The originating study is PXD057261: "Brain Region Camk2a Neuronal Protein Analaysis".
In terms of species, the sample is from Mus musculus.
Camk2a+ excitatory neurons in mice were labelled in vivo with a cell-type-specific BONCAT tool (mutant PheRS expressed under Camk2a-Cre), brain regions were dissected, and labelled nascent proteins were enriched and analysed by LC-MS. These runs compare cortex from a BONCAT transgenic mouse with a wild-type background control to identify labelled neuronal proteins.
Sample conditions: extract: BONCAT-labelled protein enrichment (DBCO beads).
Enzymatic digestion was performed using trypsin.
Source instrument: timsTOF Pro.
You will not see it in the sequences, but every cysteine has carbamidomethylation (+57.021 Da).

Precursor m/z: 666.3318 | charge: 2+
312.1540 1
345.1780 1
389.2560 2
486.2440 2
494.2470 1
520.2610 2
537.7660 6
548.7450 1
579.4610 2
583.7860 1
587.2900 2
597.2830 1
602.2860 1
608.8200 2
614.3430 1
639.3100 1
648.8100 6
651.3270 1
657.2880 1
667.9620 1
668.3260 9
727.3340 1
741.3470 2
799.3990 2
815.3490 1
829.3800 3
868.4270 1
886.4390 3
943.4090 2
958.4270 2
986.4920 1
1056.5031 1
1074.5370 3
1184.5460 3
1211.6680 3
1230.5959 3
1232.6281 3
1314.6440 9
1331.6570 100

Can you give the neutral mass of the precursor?
By the relation M = (m/z − 1.00728) × 2, M is 1330.649 Da.

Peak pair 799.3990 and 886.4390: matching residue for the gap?
The peaks are 87.0400 apart, matching serine (S) with residue mass 87.0320.

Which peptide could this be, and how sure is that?
TGVSTSGHTDKNK (99%)

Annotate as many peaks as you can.
345.1780 b4; 389.2560 y3; 494.2470 y9++; 537.7660 y10++; 587.2900 y11++; 727.3340 b8; 799.3990 y7; 868.4270 y8-H2O; 886.4390 y8; 943.4090 b10; 1056.5031 y10-H2O; 1074.5370 y10; 1230.5959 y12; 1331.6570 precursor

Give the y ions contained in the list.
y3, y7, y8, y9, y10, y11 and y12.